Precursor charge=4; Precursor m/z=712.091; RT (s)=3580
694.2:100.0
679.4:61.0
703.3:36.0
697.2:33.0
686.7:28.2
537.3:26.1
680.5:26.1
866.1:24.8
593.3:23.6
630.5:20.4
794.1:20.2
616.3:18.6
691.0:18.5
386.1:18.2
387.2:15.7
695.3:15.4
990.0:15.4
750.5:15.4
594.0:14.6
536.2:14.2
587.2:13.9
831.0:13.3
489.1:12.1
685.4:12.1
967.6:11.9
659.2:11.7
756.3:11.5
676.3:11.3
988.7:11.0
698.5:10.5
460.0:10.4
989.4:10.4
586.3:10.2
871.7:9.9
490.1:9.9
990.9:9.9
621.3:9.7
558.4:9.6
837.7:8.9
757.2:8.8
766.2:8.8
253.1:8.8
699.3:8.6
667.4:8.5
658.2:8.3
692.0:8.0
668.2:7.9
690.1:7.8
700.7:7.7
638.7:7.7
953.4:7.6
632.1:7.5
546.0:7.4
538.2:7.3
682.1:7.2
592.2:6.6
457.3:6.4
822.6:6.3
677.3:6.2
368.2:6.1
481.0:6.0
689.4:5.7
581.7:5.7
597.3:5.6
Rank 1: [+229.1629]-WGLGLDDEGSSQGEPQSK[+42.0106]SPQESR
Confidence: high
Lower-ranked matches: none
PTMs: a TMT 6/10/11-plex tag on the N-terminus and acetylation on K18 | Elemental formula: C116[13C]4H186N33[15N]O46 | Matched intensity: 28% | Protein match: CREB-binding protein (CREBBP, Q92793) | Position in protein: 1745-1768 | Species: Homo sapiens | Precursor neutral mass: 2844.335 Da | Order not fixed by the main ion series: W1-L3, G4-L5, D7-E8, G13-E14, P15-Q16, S17-K18, P20-R24
Fragment matches: y8(2+) at 481.0, a3 or b8(2+) at 558.4, b3 at 586.3, y5 at 616.3, y18(3+) at 659.2, y6-H2O at 685.4, y12(2+) at 686.7, y19(3+) at 697.2, y6 at 703.3, y13(2+) at 750.5, b5 at 756.3, y14(2+) at 794.1, b14(2+) at 831.0, y15(2+) at 837.7, y16(2+) at 866.1

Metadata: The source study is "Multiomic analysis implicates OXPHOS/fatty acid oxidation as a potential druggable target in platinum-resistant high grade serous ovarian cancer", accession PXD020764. Material from Homo sapiens was analysed. The peptides result from digestion with trypsin. Tandem mass spectra were obtained on Orbitrap Fusion by means of CID fragmentation. Expect fragment mass errors of up to 0.5 m/z.